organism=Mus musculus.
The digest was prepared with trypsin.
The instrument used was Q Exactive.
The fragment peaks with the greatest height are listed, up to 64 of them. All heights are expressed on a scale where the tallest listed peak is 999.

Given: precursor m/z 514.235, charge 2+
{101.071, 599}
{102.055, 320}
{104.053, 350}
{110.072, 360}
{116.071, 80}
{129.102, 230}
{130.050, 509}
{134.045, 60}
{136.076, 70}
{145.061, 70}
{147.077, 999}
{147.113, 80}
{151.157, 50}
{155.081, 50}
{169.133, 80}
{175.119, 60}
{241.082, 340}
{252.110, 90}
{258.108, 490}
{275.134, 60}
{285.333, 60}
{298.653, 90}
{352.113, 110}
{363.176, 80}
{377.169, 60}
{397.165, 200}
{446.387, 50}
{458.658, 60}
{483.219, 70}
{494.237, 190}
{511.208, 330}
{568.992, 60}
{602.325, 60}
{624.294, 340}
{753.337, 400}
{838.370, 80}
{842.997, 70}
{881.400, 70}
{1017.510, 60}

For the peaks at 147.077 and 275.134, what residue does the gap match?
Spacing 128.057 -> glutamine (Q), residue mass 128.059.

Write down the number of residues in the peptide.
8 amino acid residues.

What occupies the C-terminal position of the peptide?
Q, glutamine.

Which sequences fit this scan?
MQHNLEQQ [98%]

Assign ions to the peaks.
immonium Q 101.07, immonium E 102.06, immonium M 104.05, immonium H 110.07, y(1)-NH3 130.05, y(1) 147.08, int HN 252.11, y(2)-NH3 258.11, y(2) 275.13, b(6)++ 377.17, b(3) 397.17, int HNLE 494.24, b(4) 511.21, b(5) 624.29, b(6) 753.34, b(7) 881.40

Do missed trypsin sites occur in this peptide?
There are none.